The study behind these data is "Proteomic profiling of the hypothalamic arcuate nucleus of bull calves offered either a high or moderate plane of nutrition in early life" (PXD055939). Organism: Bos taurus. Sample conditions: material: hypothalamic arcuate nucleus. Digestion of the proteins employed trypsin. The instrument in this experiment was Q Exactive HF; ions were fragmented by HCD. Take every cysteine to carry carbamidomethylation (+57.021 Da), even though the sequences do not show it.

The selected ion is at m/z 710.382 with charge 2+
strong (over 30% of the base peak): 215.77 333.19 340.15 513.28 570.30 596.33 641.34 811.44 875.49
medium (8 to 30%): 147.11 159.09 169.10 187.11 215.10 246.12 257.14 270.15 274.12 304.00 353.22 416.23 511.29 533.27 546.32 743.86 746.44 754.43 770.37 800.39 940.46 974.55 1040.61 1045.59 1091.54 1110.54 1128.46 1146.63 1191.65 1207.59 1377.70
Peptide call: SWTAVETVAQISK, probability 0.90
Modifications: none
Molecular formula: C63H102N16O21
Monoisotopic mass: 1418.7405 Da
Intensity explained: 20%
Cleavages seen: 7 of 12
Order not shown by the fragments: S1-W2, T7-V8, A9-S12
Peak annotations: {"y1": 147.11, "imm(W)": 159.09, "a2": 246.12, "b2": 274.12, "y5": 546.32, "y7": 746.44, "y8": 875.49, "y9": 974.55, "y10": 1045.59, "y11": 1146.63}